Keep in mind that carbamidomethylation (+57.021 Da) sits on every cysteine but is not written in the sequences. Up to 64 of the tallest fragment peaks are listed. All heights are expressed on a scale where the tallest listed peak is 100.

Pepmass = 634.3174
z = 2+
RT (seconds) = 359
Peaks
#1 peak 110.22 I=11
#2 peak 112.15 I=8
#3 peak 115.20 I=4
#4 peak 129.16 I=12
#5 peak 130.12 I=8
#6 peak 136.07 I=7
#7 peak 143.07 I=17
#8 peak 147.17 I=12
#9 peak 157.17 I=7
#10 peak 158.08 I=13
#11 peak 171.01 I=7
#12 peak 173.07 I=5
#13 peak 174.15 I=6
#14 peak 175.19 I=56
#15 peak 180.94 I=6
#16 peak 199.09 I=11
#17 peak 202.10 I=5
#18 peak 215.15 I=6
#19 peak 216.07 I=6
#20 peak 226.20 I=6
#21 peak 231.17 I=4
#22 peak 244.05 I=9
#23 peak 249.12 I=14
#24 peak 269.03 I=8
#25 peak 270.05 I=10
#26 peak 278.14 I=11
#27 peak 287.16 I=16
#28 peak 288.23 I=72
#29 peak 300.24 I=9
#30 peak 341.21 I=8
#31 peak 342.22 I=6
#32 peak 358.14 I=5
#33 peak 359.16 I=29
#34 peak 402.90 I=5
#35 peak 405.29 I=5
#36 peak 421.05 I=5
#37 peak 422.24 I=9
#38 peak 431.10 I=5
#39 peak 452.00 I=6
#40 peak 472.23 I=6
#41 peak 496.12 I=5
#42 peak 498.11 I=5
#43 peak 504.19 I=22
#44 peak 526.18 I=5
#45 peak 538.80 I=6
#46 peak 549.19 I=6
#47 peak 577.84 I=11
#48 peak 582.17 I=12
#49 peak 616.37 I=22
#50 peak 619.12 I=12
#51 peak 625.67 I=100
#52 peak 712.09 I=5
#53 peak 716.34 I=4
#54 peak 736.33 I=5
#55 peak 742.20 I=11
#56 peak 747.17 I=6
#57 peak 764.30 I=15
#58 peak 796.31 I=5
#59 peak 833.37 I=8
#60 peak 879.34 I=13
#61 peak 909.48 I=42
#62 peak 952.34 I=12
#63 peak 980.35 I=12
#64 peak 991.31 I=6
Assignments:
175.19 → y1 +R
288.23 → y2 +L
504.19 → y4 +SE
796.31 → y6 +YE
909.48 → y7 +L
244.05 → b2 +RS
359.16 → b3 +D
472.23 → b4 +L
764.30 → b6 +YE
980.35 → b8 +SE
157.17 → y1-H2O
158.08 → y1-NH3
616.37 → y5-NH3
226.20 → b2-H2O
341.21 → b3-H2O
833.37 → b7-H2O
129.16 → a1
216.07 → a2
736.33 → a6
625.67 → prec-H2O++
136.07 → imm(Y)
Putative peptide: RSDLYESELR (prob. 0.99)
Chemical formula: C53H86N16O20; Precursor mass error: -0.1 ppm; Intensity explained: 57%; Bonds covered: 6 of 9; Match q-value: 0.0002

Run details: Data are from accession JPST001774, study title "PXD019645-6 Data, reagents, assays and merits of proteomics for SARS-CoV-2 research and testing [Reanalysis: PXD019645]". The data also support Vero E6 genome annotation and spectral libraries for DIA and PRM assays of viral proteins. Digestion was done with trypsin. The data come from Orbitrap Fusion Lumos. MS2 resolution: low (0.5 m/z tolerance).